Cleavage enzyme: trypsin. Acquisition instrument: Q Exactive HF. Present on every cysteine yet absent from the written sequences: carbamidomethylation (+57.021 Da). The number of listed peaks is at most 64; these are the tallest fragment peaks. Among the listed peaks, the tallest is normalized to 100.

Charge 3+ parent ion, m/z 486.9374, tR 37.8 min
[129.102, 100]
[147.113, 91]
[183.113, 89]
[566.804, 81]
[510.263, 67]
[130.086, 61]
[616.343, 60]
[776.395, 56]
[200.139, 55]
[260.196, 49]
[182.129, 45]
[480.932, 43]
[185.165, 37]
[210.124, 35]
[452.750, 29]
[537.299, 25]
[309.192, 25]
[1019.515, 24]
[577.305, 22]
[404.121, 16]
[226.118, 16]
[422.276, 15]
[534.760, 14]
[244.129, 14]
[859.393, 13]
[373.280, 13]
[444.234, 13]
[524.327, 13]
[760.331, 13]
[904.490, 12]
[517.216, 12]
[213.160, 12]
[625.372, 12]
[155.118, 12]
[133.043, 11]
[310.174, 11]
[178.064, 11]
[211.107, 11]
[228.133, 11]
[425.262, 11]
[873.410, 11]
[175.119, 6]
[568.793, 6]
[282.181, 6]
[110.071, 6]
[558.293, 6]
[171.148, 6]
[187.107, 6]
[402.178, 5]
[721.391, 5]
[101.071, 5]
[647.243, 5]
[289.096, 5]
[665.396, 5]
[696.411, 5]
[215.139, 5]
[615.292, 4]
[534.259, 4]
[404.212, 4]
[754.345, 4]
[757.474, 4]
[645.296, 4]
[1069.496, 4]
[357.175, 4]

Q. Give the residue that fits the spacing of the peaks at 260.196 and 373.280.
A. The distance between the peaks is 113.084, which fits the residue mass of leucine or isoleucine (L/I), 113.084.

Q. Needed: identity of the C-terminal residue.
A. K, that is, lysine.

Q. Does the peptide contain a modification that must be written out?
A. No, none.

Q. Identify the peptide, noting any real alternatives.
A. QVVLDKCNEIIK - secure, 99%

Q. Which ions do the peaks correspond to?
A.
- 101.071: a1
- 129.102: y1-H2O
- 130.086: y1-NH3
- 133.043: immonium C(cam)
- 147.113: y1
- 185.165: internal-VL-CO
- 200.139: a2
- 210.124: b2-H2O
- 211.107: b2-NH3
- 213.160: internal-VL
- 228.133: b2
- 244.129: internal-DK
- 260.196: y2
- 309.192: b3-H2O
- 310.174: b3-NH3
- 357.175: internal-NEI
- 373.280: y3
- 404.121: internal-CNE
- 422.276: b4-H2O
- 444.234: y7-NH3++
- 452.750: y7++
- 480.932: prec-H2O+++
- 510.263: y8++
- 534.760: b9-H2O++
- 537.299: b5-H2O
- 558.293: y9-NH3++
- 566.804: y9++
- 616.343: y10++
- 665.396: b6-H2O
- 776.395: y6
- 904.490: y7
- 1019.515: y8
- 1069.496: b9-NH3

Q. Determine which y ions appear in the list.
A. y1, y2, y3, y6, y7, y8, y9 and y10.

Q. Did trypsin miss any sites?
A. 1 in total, after K6.